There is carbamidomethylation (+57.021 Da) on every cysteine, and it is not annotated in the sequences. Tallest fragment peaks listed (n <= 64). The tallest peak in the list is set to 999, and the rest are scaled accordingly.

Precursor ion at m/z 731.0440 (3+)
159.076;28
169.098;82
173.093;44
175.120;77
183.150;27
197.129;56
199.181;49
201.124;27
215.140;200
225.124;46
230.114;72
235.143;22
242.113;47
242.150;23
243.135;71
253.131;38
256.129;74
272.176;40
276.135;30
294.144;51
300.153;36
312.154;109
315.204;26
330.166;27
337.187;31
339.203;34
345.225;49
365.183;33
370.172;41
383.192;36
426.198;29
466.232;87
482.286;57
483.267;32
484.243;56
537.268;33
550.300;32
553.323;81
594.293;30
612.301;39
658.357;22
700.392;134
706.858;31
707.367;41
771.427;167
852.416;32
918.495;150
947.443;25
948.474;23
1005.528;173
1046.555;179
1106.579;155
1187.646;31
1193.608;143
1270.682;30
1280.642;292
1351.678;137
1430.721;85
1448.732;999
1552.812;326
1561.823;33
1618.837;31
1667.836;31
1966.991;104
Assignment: ELSATAGLPASSTSFAFAHAVR
Confidence: 99%
Elemental formula: C97H151N27O31
Monoisotopic mass: 2190.1069 Da
Mass error: +1.5 ppm
Matched intensity: 69%
Cleavages seen: 17 of 21
Source protein: Arylmalonate decarboxylase (SRIMR7_26085, A0ABY3Z644)
Protein positions: 94-115
Species: Streptomyces rimosus
Order taken from the database: E1-L2, A4-A6, A20-V21
Fragment annotation:
159.076;28 "int SA"
169.098;82 "int PA"
173.093;44 "int AT"
175.120;77 "y1"
183.150;27 "?"
197.129;56 "?"
199.181;49 "?"
201.124;27 "int LS"
215.140;200 "a2"
225.124;46 "b2-H2O"
230.114;72 "int TAG"
235.143;22 "?"
242.113;47 "?"
242.150;23 "int AGL"
243.135;71 "b2"
253.131;38 "?"
256.129;74 "int PAS"
272.176;40 "?"
276.135;30 "?"
294.144;51 "?"
300.153;36 "?"
312.154;109 "b3-H2O"
315.204;26 "?"
330.166;27 "b3"
337.187;31 "?"
339.203;34 "int AGLP"
345.225;49 "y3"
365.183;33 "?"
370.172;41 "?"
383.192;36 "b4-H2O"
426.198;29 "?"
466.232;87 "?"
482.286;57 "y4"
483.267;32 "?"
484.243;56 "b5-H2O"
537.268;33 "?"
550.300;32 "?"
553.323;81 "y5"
594.293;30 "?"
612.301;39 "b7-H2O"
658.357;22 "?"
700.392;134 "y6"
706.858;31 "?"
707.367;41 "?"
771.427;167 "y7"
852.416;32 "?"
918.495;150 "y8"
947.443;25 "?"
948.474;23 "?"
1005.528;173 "y9"
1046.555;179 "?"
1106.579;155 "y10"
1187.646;31 "?"
1193.608;143 "y11"
1270.682;30 "?"
1280.642;292 "y12"
1351.678;137 "y13"
1430.721;85 "y14-H2O"
1448.732;999 "y14"
1552.812;326 "?"
1561.823;33 "y15"
1618.837;31 "y16"
1667.836;31 "?"
1966.991;104 "?"

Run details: The sample under study is from Streptomyces rimosus subsp. rimosus. Conditions of this sample: material: cells. Digestion protease: trypsin. Instrument: Q Exactive HF. Multiply charged fragments may be listed at their singly charged m/z, since the data were charge-deconvoluted.